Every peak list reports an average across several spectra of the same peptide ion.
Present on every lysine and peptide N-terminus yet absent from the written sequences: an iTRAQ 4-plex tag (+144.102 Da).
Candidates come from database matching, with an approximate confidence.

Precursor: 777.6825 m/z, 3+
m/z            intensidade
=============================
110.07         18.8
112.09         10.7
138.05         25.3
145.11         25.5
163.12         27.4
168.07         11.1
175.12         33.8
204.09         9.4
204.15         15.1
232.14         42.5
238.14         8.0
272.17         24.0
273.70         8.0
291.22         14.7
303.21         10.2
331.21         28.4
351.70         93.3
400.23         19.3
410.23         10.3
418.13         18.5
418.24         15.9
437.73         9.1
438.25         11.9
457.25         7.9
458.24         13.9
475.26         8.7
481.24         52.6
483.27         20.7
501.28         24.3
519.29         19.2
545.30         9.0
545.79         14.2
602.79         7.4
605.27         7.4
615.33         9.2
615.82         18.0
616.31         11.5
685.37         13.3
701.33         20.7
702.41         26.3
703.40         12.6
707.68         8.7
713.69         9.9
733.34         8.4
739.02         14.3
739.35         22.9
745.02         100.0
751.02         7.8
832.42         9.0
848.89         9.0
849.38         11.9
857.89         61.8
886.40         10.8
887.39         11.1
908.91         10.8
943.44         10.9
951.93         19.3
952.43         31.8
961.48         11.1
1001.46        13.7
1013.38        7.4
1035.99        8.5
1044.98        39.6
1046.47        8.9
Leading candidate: SVSTPSEAGS[+79.9663]QDSGDGAVGSRR [95%]
Formula: C85[13C]3H148N30[15N]O41P
Source protein: Cytoplasmic dynein 1 intermediate chain 2 (Dync1i2, O88487)
Residues: 86-107
Protein's organism: Mus musculus
Peak identities:
ion	m/z
parent-H3PO4^3	745.02
y7^2	351.70
y18-H3PO4^2	857.89
y10^2	481.24
b1	232.14
y1	175.12
y20-H3PO4^2+i	952.43
b2	331.21
y7	702.41
tag ion	145.11
b4-H2O	501.28
y15-H3PO4^2	701.33
b3-H2O	400.23
y20-H3PO4^2	951.93
b4	519.29
b3	418.24
a1	204.15
y4-NH3	458.24
y21-H3PO4^2	1001.46
b6-H2O	685.37
y7+i	703.40
y10	961.48
R-NH3 immonium	112.09
a2	303.21
y9^2	437.73
b7	832.42
y4^2	238.14
y12^2	602.79

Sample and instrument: Sample origin: Mus musculus. Fragmentation = HCD.